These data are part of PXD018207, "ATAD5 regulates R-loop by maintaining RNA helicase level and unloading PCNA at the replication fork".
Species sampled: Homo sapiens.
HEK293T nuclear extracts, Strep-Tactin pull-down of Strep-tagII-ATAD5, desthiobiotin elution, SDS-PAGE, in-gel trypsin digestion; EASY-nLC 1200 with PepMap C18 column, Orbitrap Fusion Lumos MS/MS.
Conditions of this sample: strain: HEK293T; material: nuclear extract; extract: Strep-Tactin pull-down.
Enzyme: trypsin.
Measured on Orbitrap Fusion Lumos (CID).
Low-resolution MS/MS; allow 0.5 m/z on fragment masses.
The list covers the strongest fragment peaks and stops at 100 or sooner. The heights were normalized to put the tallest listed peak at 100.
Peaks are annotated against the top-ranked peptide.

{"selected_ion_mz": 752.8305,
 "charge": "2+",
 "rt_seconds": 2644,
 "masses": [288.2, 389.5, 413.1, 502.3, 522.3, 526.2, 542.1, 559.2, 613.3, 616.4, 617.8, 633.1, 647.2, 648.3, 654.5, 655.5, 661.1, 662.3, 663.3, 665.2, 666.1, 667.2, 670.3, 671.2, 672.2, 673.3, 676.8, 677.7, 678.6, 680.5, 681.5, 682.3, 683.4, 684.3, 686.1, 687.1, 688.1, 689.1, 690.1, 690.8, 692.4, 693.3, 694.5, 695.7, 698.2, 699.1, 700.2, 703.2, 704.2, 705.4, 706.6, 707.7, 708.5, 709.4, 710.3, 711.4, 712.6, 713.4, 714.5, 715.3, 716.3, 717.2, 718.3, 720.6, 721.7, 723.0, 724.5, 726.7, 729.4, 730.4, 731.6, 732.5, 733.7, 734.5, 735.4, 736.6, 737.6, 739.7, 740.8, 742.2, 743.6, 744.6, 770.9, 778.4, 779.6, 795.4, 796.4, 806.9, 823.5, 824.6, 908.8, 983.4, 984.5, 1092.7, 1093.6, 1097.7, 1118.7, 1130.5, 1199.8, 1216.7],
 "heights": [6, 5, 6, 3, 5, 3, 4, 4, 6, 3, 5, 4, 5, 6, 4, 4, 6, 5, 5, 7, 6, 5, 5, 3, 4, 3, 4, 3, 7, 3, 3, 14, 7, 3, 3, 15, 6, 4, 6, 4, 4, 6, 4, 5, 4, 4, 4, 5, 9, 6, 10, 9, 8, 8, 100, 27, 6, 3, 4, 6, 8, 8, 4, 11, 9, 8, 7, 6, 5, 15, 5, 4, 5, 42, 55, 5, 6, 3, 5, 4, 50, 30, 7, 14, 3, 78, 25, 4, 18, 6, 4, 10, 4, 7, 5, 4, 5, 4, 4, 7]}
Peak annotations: 413.1: y3, 526.2: y4, 613.3: y5, 710.3: y6, 823.5: y7, 983.4: y8, 1130.5: y9, 704.2: y11++, 522.3: b4, 682.3: b5, 795.4: b6, 693.3: y6-NH3, 665.2: b5-NH3, 778.4: b6-NH3, 743.6: precursor-H2O++, 683.4: b5 13C, 711.4: y6 13C, 779.6: b6-NH3 13C, 796.4: b6 13C, 824.6: y7 13C, 984.5: y8 13C
Top candidate: PYNFC(cam)LPSLSC(triox)R
Probability: 85%
Precursor mass error: -1.5 ppm
Intensity explained: 43%
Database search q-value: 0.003
Order not shown by the fragments: Y2-N3, S10-R12